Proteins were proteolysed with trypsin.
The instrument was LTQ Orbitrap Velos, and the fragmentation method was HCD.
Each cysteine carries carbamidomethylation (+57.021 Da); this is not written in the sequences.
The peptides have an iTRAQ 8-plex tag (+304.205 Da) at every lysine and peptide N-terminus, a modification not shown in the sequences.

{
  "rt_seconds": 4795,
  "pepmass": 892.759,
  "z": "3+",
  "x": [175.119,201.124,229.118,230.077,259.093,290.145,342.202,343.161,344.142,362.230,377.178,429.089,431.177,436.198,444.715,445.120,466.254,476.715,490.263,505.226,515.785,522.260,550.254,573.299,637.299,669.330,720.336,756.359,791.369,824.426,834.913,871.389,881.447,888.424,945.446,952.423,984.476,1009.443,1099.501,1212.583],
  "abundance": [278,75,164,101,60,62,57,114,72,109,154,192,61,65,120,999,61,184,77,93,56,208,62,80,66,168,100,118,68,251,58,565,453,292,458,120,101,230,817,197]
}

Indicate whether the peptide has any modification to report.
Yes. What should be reported: oxidation on M16 and oxidation on M17.

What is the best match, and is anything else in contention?
GCFSDLDLIDNLGPAM[Oxidation]M[Oxidation]LSDR [confident, 99%]

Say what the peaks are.
y1+: 175.119
internal-LS: 201.124
internal-DL: 229.118
internal-DN: 230.077
y2+: 290.145
internal-LDL: 342.202
internal-IDN: 343.161
internal-DLD: 344.142
b1+: 362.230
y3+: 377.178
internal-SDLD: 431.177
y8-CH4SO++: 444.715
y8++: 476.715
y4+: 490.263
y9++: 505.226
b2+: 522.260
y5-CH4SO+: 573.299
y5+: 637.299
b3+: 669.330
y6-CH4SO+: 720.336
b4+: 756.359
y7-CH4SO+: 791.369
b5+: 871.389
y8-CH4SO+: 888.424
y9-CH4SO+: 945.446
y8+: 952.423
b6+: 984.476
y9+: 1009.443
b7+: 1099.501
b8+: 1212.583

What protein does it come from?
Nuclear pore complex protein Nup85 (Nup85, Q4QQS8, Rattus norvegicus), residues 514 to 534; the same sequence is also encoded elsewhere (other genes: 1).